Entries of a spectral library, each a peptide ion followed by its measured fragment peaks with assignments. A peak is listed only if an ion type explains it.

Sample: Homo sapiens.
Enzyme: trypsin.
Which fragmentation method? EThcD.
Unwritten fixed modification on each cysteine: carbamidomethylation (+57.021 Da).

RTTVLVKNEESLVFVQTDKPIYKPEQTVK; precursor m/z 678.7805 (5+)
275.183 33 "c2"
314.207 27 "internal-TVL"
376.231 57 "c3"
475.300 100 "c4"
657.882 47 "z11^2"
687.453 78 "c6"
765.922 27 "z13^2"
768.100 27 "c20^3"
813.461 56 "z7"
815.548 57 "c7"
867.003 50 "c15^2"
902.153 38 "z23^3"
929.591 43 "c8"
931.032 36 "c16^2"
972.866 48 "z25^3"
978.210 68 "y25^3"
981.559 26 "c17^2"
1020.898 70 "c26^3"
1039.073 27 "c18^2"
1039.572 64 "z27^3"
1073.260 34 "z28^3"
1531.845 61 "z13+1"
Estimated probability: 99%

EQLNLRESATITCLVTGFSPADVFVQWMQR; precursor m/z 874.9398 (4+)
159.100 10 "z1"
275.136 7 "c2"
502.263 45 "c4"
615.346 12 "c5"
767.390 23 "c13^2"
771.447 10 "c6"
823.930 14 "c14^2"
834.404 14 "y14^2"
865.455 8 "b7-18"
915.476 16 "b16^2"
923.990 14 "c16^2"
952.500 54 "c17^2"
1026.034 46 "c18^2"
1211.104 9 "c22^2"
1256.122 17 "z22^2"
1383.709 14 "c25^2"
1442.210 15 "z25^2"
1447.699 34 "z12"
1498.747 45 "z26^2"
1594.757 36 "z13"
1606.294 8 "c28^2"
1606.802 17 "c28^2 M+1"
1612.307 12 "z28^2"
1612.811 40 "b14-17"
1670.331 39 "c29^2"
1670.831 100 "c29^2 M+1"
1752.836 15 "z15"
1965.986 8 "z17+1"
Estimated probability: 99%

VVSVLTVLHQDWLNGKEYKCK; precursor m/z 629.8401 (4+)
419.220 49 "z3"
505.747 43 "z8^2"
515.355 40 "c5"
562.288 70 "z9^2"
582.283 50 "z4"
655.328 35 "z10^2"
711.326 63 "z5"
712.839 34 "z11^2"
904.014 100 "c16^2"
965.615 34 "c9"
968.534 97 "c17^2"
1002.000 46 "z16^2"
1002.502 65 "z16^2 M+1"
1050.066 56 "c18^2"
1050.567 96 "c18^2 M+1"
1093.672 46 "c10"
1114.112 27 "c19^2"
1114.617 53 "c19^2 M+1"
1194.129 64 "c20^2"
1208.698 47 "c11"
1394.776 23 "c12"
1507.859 31 "c13"
Estimated probability: 99%